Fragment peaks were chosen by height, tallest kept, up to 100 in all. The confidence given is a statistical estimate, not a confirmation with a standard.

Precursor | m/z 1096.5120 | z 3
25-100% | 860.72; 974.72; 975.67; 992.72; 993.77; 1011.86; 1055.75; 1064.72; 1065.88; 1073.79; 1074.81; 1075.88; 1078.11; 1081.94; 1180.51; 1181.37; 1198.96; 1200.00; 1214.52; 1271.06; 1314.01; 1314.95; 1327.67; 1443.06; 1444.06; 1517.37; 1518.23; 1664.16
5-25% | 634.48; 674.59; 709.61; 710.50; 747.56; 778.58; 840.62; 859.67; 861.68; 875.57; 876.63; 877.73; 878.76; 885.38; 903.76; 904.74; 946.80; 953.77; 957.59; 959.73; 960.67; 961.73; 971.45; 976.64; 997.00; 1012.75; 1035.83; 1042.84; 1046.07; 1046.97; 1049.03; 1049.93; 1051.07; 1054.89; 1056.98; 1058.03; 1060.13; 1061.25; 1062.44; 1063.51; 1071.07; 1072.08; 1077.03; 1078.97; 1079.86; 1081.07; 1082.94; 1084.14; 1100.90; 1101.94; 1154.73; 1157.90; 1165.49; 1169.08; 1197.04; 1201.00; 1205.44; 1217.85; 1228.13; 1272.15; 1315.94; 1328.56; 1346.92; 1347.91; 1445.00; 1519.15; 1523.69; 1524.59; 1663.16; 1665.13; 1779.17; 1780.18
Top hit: KIPGGEGPGSIDEIM[+15.9949]DEAQ[+0.9840]EEEVLLDENEK
Chance of being right: 0.50
Could also be: KIPGGEGPGSIDEIM[+15.9949]DEAQEEEVLLDENEK via the M+1 peak (confidence 0.15); something unlisted (confidence 0.35)
A deamidated peptide is hard to tell from a heavier isotope of the unmodified one.
Observed mass: 3286.514 Da
Peak annotations for the leading candidate:
m/z 860.72: y7
m/z 861.68: y7 iso1
m/z 971.45: b19++
m/z 1214.52: b23++
m/z 1271.06: b24++
m/z 1327.67: b25++
m/z 1523.69: y28++

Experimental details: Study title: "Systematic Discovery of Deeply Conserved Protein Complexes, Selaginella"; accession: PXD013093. Sample species: Selaginella moellendorffii. Recorded for this sample: run type: fraction series; material: green tissue; extract: native protein extract, size exclusion chromatography; fraction: SEC fraction 23. Proteins were digested with trypsin. Instrument: Orbitrap Fusion Lumos. Fragment tolerance: 0.5 m/z.